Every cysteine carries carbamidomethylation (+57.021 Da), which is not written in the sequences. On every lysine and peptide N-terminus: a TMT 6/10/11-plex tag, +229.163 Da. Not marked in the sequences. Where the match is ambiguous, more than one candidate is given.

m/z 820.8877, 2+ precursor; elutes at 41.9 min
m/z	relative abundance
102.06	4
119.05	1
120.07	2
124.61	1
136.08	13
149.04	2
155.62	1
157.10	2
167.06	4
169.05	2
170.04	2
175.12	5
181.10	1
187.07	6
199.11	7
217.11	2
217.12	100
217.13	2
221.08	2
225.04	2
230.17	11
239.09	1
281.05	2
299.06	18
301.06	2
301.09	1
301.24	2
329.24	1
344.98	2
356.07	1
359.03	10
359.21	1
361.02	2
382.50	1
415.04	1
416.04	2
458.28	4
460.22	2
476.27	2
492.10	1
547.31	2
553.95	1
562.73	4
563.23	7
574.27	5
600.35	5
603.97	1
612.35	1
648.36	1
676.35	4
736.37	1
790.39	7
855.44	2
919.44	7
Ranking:
1. VM[Oxidation]AENEYGVGEPT (confident)
Modifications: oxidation on M2; Molecular formula: C67[13C]4H110N15[15N]O26S; Backbone bonds with an ion: 8 of 12; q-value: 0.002; Protein match: Titin (Ttn, A2ASS6); Measured neutral mass: 1639.761 Da; Residues the ladder does not order: Y7-E11
Peak labels: y_1-18 (102.06) | y_1 (120.07) | Imm-Y (136.08) | internal-GV (157.10) | internal-GE (187.07) | y_2-18 (199.11) | y_2 (217.12) | tag ion (230.17) | a_1 (301.24) | b_1 (329.24) | b_2 (476.27) | b_3 (547.31) | b_4-64 (612.35) | b_4 (676.35) | b_5 (790.39) | b_6-64 (855.44) | b_6 (919.44)

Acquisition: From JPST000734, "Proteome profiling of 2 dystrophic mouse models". The sample is from Mus musculus. Experimental condition: strain: C57BL/6 background; material: tibialis anterior muscle; health: mixed: healthy and Duchenne muscular dystrophy models; time: 16 weeks of age; multiplexed genotypes: wild type, mdx, mdx52 (3 mice each); fraction: IEF fraction 02. Proteolysis was carried out with trypsin. Measured on Q Exactive (HCD).